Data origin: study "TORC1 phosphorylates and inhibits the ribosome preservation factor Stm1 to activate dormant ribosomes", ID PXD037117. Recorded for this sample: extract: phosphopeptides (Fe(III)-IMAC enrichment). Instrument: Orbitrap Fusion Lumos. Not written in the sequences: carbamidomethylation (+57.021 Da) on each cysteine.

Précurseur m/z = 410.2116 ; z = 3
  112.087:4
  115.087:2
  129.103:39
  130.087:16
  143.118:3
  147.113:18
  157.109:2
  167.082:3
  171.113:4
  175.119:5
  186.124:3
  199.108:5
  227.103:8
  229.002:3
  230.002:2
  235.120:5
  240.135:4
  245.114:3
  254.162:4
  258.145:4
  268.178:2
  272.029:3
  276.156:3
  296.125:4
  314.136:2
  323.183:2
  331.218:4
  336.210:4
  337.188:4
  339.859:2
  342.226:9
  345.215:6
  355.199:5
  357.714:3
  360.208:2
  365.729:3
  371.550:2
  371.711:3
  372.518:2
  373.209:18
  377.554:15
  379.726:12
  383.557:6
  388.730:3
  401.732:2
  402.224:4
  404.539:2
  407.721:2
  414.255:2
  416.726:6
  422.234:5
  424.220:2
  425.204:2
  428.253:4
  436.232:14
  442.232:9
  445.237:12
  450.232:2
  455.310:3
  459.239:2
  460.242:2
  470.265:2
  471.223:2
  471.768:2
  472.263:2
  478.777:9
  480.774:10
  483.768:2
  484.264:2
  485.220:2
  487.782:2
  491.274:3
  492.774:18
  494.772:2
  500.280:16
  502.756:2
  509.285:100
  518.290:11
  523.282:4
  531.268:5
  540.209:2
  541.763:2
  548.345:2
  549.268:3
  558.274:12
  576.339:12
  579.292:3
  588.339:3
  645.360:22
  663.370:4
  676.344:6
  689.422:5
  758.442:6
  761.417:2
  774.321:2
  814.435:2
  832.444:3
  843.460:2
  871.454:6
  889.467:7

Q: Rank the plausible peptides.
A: LGKRPHS(ph)PEK
Chance of being right: 99%

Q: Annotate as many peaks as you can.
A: y9-H3PO4(2+) at 509.29; y1-H2O at 129.10; y3 at 373.21; y1 at 147.11; b9-H3PO4(2+) at 492.77; y1-NH3 at 130.09; prec-H3PO4(3+) at 377.55; b7-H3PO4(2+) at 379.73; y9(2+) at 558.27; y8-H3PO4(2+) at 480.77; y4-H3PO4 at 442.23; int GKR at 342.23; int PE at 227.10; y6-H3PO4 at 676.34; b7-H3PO4 at 758.44; b6(2+) at 345.22; y7-H3PO4(2+) at 416.73; int PH at 235.12; y3-H2O at 355.20; b6 at 689.42; int PE-CO at 199.11; b8-H3PO4(2+) at 428.25; imm(R-NH3) at 112.09; b2 at 171.11; y2-H2O at 258.15; int RP at 254.16; b6-H2O(2+) at 336.21; y2 at 276.16; int GK at 186.12; a2 at 143.12; y7-H3PO4 at 832.44; b4 at 455.31; y9-H2O(2+) at 549.27; y5-H3PO4 at 579.29; y4 at 540.21; y6 at 774.32; b9(2+) at 541.76; y9(3+) at 372.52; prec-NH3(3+) at 404.54